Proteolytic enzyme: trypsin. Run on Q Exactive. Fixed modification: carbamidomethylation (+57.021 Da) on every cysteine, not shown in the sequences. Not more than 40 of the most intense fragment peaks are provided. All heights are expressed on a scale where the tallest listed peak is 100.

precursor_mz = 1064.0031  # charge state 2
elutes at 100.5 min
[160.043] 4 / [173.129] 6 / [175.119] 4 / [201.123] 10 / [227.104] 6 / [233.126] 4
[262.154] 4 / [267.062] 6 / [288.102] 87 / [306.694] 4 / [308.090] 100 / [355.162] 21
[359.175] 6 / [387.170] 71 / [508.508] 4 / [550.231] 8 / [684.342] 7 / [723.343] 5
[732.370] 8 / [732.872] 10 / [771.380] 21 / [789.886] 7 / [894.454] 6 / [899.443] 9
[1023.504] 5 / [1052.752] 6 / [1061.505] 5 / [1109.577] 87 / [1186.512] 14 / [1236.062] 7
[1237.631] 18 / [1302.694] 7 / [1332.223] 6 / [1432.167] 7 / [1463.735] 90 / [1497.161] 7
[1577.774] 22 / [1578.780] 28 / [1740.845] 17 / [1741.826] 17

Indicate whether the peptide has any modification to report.
Yes, it has formylation on the N-terminus.

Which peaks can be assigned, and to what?
b(1) at 160.043, y(1) at 175.119, int(PE) at 227.104, b(2) at 288.102, int(PEQ) at 355.162, a(3) at 359.175, b(3) at 387.170, b(4) at 550.231, y(6) at 684.342, y(13)++ at 732.370, y(13)++ isotope at 732.872, y(7) at 771.380, y(8) at 899.443, y(10) at 1109.577, y(11) at 1237.631, y(13) at 1463.735, y(14) at 1577.774, y(14) isotope at 1578.780, y(15) at 1740.845

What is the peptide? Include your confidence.
(+27.99)-MQVYNPEQPLQSSGFAFR
Reliability: 90%

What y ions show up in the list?
y1, y6, y7, y8, y10, y11, y13, y14 and y15.